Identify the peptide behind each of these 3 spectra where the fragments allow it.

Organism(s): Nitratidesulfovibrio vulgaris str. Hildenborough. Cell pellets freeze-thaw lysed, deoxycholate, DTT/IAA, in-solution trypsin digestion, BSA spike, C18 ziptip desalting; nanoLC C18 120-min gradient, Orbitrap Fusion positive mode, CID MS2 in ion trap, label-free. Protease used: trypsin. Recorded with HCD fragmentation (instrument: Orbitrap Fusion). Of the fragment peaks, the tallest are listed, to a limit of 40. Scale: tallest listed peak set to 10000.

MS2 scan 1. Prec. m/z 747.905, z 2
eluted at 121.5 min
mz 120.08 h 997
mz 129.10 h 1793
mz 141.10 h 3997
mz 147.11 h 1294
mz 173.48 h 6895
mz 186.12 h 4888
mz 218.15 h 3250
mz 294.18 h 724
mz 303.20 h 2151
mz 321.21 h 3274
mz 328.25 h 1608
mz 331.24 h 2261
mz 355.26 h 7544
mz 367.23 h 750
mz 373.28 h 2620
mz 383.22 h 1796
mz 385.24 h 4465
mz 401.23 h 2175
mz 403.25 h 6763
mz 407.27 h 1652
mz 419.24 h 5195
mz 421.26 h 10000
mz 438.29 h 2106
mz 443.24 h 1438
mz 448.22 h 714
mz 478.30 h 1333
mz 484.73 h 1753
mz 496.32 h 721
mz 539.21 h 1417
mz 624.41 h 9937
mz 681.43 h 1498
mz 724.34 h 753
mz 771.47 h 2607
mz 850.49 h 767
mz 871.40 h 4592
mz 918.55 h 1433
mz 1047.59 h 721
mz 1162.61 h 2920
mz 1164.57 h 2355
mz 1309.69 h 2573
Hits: {"K[+57.0215]FDEFFPPVIAK": 0.45, "[+57.0215]-KFDEFFPPVIAK": 0.45}
What each peak is (top candidate): 120.08 [Imm-F]; 129.10 [y1-H2O]; 147.11 [y1]; 218.15 [y2]; 294.18 [int. PPV]; 331.24 [y3]; 407.27 [int. PPVI]; 448.22 [b3]; 478.30 [int. PPVIA]; 484.73 [b7 2+]; 539.21 [int. FDEF]; 624.41 [y6]; 724.34 [b5]; 771.47 [y7]; 871.40 [b6]; 918.55 [y8]; 1047.59 [y9]; 1162.61 [y10]; 1164.57 [b9]; 1309.69 [y11]

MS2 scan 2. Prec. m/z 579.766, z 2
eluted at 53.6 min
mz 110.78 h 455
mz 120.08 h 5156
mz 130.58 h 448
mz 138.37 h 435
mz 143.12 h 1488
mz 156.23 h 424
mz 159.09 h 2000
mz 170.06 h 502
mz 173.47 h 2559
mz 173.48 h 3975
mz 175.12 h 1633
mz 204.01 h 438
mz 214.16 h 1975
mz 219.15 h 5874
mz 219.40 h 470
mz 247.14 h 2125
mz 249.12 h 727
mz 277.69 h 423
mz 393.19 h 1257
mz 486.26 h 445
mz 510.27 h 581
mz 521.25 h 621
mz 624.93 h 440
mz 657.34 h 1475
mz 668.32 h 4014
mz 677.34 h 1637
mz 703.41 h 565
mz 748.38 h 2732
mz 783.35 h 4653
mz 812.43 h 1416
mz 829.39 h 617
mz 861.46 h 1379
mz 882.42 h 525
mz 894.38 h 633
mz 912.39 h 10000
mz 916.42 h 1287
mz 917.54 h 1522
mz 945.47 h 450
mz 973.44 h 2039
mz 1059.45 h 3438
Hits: {"VFEDFQSMR": 0.99}
Calculated monoisotopic mass: 1157.5175 Da; Specificity: one end was not made by the enzyme
What each peak is: 120.08 [Imm-F]; 175.12 [y1]; 219.15 [a2]; 247.14 [b2]; 393.19 [y3]; 521.25 [y4]; 668.32 [y5]; 783.35 [y6]; 894.38 [y7-H2O]; 912.39 [y7]; 1059.45 [y8]

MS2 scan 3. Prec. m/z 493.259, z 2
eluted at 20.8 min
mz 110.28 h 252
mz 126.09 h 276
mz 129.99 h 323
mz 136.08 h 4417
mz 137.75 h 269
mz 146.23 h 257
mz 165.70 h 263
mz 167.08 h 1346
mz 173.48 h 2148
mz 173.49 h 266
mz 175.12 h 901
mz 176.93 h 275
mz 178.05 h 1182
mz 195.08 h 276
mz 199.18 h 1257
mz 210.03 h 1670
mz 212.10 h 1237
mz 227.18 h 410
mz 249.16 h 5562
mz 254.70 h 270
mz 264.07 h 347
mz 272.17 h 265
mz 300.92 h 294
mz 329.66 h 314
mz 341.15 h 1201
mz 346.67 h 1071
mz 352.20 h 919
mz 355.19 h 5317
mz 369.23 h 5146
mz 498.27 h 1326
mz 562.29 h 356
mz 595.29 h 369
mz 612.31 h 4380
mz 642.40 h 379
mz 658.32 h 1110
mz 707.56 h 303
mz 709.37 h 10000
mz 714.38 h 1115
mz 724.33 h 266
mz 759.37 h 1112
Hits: {"YIPNEPPR": 0.99}
Calculated monoisotopic mass: 984.5029 Da; Specificity: one end was not made by the enzyme
What each peak is: 136.08 [Imm-Y]; 175.12 [y1]; 212.10 [int. PN]; 249.16 [a2]; 272.17 [y2]; 341.15 [int. PNE]; 346.67 [y6-NH3 2+]; 352.20 [y3-NH3]; 355.19 [y6 2+]; 369.23 [y3]; 498.27 [y4]; 595.29 [y5-NH3]; 612.31 [y5]; 709.37 [y6]